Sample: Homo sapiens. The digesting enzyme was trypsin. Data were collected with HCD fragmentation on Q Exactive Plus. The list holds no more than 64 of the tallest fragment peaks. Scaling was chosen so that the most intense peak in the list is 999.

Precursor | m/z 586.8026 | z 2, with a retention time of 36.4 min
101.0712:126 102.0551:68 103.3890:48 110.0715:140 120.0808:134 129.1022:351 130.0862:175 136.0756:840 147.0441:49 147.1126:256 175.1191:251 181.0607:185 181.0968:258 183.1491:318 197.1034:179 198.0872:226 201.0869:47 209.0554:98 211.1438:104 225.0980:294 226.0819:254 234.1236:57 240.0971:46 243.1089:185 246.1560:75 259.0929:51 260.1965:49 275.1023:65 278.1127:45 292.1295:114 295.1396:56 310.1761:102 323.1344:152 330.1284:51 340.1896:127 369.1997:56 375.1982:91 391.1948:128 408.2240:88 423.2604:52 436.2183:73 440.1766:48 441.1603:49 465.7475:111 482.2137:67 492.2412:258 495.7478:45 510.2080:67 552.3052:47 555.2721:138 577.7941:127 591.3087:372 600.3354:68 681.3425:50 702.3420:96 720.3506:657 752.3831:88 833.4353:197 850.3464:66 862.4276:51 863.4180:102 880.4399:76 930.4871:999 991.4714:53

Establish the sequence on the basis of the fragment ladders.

The neutral mass of the precursor (m/z 586.8026, 2+) is 1171.591 Da.

y series from the C-terminal end, starting value H2O + H+ (19.018):
y1 175.1191: +156.1013 = R
y3 391.1948: +216.0757 = a gap that could be D + T, or E + S
y4 492.2412: +101.0464 = T
y5 591.3087: +99.0675 = V
y6 720.3506: +129.0419 = E
y7 833.4353: +113.0847 = L/I
y8 930.4871: +97.0518 = P
End of the y ladder to MH+: 242.11 = a gap that could be E + L/I, or N + Q

From these steps alone: [gap 242.11]PLEVT[gap 216.0757]R. Read L as L or I.

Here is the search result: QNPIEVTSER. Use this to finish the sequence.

QN weighs 242.102, for the gap of 242.11.
SE weighs 216.075, for the gap of 216.0757.
Its calculated mass is 1171.583 Da, and the precursor gives 1171.591.

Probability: 0.90
Identified fragments: 101.0712 a1, 102.0551 immonium E, 175.1191 y1, 183.1491 PI-28 internal, 211.1438 PI internal, 225.0980 b2-18, 226.0819 b2-17, 243.1089 b2, 323.1344 b3-17, 391.1948 y3, 436.2183 b4-17, 465.7475 y8(2+), 492.2412 y4, 577.7941 precursor-18(2+), 591.3087 y5, 702.3420 y6-18, 720.3506 y6, 833.4353 y7, 930.4871 y8